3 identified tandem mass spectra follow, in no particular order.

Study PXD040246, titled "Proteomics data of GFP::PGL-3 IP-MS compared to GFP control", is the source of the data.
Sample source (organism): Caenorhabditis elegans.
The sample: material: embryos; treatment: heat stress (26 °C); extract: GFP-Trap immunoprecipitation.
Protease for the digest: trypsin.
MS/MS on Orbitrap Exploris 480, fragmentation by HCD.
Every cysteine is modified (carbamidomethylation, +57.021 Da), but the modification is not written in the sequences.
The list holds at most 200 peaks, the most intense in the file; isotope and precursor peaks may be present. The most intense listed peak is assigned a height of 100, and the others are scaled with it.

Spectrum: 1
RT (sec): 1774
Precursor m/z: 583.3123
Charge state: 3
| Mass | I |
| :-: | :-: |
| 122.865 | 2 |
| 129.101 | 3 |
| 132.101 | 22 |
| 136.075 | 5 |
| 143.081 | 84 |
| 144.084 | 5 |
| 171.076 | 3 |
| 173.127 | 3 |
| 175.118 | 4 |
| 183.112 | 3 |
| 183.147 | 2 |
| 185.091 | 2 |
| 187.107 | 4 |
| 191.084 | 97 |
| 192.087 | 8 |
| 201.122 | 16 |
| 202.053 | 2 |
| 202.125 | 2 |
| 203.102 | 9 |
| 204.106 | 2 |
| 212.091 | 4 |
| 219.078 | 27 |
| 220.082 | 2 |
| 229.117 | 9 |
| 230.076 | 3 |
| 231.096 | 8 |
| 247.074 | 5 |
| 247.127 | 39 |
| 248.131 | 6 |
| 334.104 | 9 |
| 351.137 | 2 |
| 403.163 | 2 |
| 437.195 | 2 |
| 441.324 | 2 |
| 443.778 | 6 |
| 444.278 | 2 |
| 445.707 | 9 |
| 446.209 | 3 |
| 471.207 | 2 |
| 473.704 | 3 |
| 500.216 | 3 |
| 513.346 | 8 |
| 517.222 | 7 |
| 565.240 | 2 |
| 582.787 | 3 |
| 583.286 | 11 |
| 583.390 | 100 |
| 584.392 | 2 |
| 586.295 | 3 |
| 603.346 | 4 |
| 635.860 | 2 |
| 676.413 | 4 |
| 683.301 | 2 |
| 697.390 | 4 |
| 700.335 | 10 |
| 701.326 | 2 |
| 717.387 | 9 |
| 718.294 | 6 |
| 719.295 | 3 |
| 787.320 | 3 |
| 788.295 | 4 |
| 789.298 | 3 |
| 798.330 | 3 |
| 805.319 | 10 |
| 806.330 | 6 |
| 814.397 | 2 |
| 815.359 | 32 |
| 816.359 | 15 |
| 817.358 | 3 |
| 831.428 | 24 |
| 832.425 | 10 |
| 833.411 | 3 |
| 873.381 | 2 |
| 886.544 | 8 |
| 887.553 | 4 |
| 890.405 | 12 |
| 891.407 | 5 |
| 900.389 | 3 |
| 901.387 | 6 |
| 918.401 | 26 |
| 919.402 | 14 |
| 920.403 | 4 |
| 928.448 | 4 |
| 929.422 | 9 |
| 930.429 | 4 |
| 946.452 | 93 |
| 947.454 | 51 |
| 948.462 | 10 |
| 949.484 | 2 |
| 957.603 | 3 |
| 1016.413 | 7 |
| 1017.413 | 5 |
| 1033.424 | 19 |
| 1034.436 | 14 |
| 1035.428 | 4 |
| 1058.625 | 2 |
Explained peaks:
136.075,immonium Y
175.118,y1
203.102,a2
204.106,a2 isotope
231.096,b2
443.778,y7++
444.278,y7++ isotope
513.346,y4
635.860,y11-NH3++
676.413,y5
886.544,y7
887.553,y7 isotope
1058.625,y9
Likeliest peptide: TETEQTTAPIYPLKR, probability 0.90
Matched intensity: 6% | Protein: Eukaryotic translation initiation factor 4E-1 (ife-1, O45551) | Order not fixed by the main ion series: T1-E2, T3-T6, T7-A8, P9-I10, P12-K14

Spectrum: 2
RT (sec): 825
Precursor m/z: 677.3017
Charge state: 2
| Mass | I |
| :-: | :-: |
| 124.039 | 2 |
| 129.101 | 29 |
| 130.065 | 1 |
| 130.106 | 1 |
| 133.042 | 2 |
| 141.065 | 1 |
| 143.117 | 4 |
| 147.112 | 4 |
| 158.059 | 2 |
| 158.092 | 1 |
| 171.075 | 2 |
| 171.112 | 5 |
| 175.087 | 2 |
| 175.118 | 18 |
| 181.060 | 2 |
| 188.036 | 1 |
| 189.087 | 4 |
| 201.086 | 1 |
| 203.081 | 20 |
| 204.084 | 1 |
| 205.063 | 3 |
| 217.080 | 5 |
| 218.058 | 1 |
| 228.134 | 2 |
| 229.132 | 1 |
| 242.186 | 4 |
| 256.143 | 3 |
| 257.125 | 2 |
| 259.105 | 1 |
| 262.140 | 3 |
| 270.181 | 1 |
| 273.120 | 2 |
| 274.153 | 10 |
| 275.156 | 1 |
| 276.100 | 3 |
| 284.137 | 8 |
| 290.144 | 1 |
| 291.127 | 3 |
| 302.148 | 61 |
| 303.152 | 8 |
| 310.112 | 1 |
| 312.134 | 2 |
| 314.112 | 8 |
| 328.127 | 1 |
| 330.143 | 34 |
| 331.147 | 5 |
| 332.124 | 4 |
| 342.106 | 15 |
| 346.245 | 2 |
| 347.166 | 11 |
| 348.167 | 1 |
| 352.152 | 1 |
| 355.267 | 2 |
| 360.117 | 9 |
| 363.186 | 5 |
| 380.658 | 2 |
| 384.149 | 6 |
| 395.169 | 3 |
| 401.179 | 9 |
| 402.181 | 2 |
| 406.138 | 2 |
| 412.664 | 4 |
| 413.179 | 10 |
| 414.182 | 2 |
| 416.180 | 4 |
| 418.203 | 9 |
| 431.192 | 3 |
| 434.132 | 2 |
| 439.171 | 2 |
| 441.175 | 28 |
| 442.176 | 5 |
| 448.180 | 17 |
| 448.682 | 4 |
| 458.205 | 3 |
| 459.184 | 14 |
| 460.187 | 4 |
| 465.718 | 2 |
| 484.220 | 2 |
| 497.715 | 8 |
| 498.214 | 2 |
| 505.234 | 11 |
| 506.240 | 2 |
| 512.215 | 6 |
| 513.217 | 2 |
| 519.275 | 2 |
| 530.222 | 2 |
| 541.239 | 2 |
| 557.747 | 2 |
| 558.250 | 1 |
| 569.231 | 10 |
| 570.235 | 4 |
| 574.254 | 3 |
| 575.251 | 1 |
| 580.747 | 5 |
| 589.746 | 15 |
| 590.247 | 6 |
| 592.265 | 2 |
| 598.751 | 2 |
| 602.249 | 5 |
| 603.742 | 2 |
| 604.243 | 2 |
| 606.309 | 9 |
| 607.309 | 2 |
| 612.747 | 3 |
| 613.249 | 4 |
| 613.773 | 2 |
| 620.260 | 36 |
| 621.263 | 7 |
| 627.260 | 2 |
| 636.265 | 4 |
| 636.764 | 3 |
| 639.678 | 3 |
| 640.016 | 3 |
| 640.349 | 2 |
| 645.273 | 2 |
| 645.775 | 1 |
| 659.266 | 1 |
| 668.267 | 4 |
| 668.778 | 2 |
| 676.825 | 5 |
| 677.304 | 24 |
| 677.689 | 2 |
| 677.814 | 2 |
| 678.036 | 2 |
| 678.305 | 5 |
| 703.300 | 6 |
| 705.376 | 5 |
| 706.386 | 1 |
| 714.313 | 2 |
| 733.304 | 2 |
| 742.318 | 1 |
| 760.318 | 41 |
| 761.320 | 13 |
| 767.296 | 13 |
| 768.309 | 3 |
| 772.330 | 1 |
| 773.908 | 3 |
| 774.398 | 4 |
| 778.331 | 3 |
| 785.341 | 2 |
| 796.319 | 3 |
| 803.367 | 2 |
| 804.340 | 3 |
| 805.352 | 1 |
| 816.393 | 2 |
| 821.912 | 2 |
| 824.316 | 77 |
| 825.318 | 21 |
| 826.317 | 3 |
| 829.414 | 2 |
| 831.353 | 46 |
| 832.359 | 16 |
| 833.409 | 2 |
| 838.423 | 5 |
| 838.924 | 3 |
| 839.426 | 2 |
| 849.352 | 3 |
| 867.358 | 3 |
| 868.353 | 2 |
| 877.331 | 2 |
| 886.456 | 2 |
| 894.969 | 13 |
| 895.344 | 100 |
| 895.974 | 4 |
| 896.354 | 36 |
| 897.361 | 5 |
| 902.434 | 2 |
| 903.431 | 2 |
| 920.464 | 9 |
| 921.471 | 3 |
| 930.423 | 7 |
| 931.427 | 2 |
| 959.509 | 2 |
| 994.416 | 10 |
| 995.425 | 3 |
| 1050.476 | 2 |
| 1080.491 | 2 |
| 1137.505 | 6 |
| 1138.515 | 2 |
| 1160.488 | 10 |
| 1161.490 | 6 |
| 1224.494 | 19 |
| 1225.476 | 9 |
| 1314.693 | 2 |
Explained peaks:
129.101,y1-H2O
130.106,y1-H2O isotope
133.042,immonium C(cam)
147.112,y1
189.087,a2
217.080,b2
262.140,y2
363.186,y3
406.138,a4
434.132,b4
519.275,y5
606.309,y6
607.309,y6 isotope
668.778,prec-NH3++
705.376,y7
706.386,y7 isotope
920.464,y9
921.471,y9 isotope
1080.491,y10
1137.505,y11
1138.515,y11 isotope
Likeliest peptide: TDGCSQVSGVTDK, probability 0.90
Matched intensity: 8% | Protein: Laminin subunit alpha lam-3 (lam-3, G5ECE3) | Order not fixed by the main ion series: T1-D2, S5-Q6, G9-V10

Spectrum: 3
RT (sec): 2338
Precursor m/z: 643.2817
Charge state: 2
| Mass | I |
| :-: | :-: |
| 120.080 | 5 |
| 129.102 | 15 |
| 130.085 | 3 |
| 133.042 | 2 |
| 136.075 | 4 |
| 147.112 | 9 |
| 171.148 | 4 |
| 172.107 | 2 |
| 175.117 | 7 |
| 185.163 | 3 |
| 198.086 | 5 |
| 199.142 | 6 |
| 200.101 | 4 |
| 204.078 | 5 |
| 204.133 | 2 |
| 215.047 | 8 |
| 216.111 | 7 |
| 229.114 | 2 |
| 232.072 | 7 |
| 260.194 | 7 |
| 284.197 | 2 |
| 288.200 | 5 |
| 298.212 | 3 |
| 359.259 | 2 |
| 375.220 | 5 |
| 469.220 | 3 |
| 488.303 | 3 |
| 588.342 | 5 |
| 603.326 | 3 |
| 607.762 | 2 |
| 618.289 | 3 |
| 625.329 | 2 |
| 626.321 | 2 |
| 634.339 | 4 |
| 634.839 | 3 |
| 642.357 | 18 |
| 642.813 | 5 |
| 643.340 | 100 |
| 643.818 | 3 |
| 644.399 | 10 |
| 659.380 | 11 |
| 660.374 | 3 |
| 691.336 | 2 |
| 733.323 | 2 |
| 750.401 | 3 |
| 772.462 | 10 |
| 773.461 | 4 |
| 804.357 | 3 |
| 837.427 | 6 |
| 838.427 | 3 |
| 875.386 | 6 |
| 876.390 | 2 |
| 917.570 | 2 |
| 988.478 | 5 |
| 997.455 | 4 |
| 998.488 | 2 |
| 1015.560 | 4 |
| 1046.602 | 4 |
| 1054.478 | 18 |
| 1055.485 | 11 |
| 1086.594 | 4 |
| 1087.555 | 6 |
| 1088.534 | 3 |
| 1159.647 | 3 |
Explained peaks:
120.080,immonium F
129.102,y1-H2O
130.085,y1-NH3
133.042,immonium C(cam)
147.112,y1
204.078,a2
232.072,b2
260.194,y2
375.220,y3
488.303,y4
603.326,y5
607.762,y10++
750.401,y6
837.427,y7
838.427,y7 isotope
997.455,y8
1054.478,y9
1055.485,y9 isotope
Likeliest peptide: ACGCSFDIDLK, probability 0.99
Matched intensity: 27% | Protein: Eukaryotic translation initiation factor 5 (C37C3.2, Q22918) | Order not fixed by the main ion series: none